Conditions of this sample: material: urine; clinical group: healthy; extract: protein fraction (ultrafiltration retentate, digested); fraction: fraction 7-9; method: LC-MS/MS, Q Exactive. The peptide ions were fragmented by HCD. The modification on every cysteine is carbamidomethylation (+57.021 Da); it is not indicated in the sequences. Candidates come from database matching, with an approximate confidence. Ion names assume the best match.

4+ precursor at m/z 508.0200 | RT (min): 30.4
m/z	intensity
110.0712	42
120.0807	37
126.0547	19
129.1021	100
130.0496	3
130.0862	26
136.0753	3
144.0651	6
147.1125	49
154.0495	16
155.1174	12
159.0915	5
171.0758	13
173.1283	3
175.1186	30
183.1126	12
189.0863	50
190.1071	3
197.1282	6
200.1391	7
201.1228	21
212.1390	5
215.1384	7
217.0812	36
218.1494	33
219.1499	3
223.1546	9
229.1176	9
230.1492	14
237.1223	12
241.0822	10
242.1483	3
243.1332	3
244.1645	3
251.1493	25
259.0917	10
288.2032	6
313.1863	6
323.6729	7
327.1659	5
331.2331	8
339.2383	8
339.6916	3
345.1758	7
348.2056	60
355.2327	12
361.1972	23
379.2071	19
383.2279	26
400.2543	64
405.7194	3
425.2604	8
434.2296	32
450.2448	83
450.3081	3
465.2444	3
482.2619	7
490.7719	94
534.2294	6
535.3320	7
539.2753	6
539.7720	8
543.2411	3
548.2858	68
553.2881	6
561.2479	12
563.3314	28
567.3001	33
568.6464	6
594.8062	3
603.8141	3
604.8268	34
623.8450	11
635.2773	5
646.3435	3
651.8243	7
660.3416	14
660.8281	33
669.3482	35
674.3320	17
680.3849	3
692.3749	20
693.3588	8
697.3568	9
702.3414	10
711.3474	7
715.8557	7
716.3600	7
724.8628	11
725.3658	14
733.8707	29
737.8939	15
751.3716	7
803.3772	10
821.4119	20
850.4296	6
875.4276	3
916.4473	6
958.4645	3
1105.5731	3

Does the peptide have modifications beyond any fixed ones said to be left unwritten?
None to report.

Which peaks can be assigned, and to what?
175.1186 -> y1 +R, 288.2032 -> y2 +L, 425.2604 -> y3 +H, 348.2056 -> y5 2+ +NR, 405.7194 -> y6 2+ +D, 434.2296 -> y7 2+ +G, 490.7719 -> y8 2+ +L, 548.2858 -> y9 2+ +D, 604.8268 -> y10 2+ +L, 669.3482 -> y11 2+ +E, 733.8707 -> y12 2+ +E, 251.1493 -> b2 +HL, 379.2071 -> b3 +Q, 190.1071 -> b3 2+, 450.2448 -> b4 +A, 563.3314 -> b5 +L, 692.3749 -> b6 +E, 821.4119 -> b7 +E, 339.6916 -> y5-NH3 2+, 850.4296 -> y7-NH3, 482.2619 -> y8-NH3 2+, 539.2753 -> y9-H2O 2+, 539.7720 -> y9-NH3 2+, 660.3416 -> y11-H2O 2+, 361.1972 -> b3-H2O, 223.1546 -> a2, 535.3320 -> a5, 201.1228 -> internal LD-CO, 215.1384 -> internal LE-CO, 229.1176 -> internal LD, 241.0822 -> internal EE-H2O, 242.1483 -> internal LQ, 243.1332 -> internal LE, 259.0917 -> internal EE, 313.1863 -> internal LQA, 110.0712 -> Imm-H

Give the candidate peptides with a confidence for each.
HLQALEELDLGDNRHLR
Probability correct: 99%